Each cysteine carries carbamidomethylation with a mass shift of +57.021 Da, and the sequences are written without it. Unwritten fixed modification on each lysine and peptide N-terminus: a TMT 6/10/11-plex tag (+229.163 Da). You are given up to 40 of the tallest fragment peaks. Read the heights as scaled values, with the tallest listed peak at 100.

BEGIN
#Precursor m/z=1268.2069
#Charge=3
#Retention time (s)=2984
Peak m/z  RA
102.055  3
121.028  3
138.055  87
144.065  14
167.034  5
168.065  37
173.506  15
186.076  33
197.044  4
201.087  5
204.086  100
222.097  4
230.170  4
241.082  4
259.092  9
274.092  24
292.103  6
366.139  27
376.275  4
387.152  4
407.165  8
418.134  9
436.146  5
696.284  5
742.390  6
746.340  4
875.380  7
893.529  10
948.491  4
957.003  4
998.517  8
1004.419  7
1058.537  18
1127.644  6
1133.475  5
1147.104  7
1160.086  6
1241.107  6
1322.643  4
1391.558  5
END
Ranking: unknown
Precursor neutral mass: 3801.599 Da

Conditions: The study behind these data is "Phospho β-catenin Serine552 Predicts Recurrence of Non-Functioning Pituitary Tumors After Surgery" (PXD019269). Sample species: Homo sapiens. Cleavage enzyme: trypsin. Acquisition details: instrument LTQ Orbitrap, fragmentation HCD.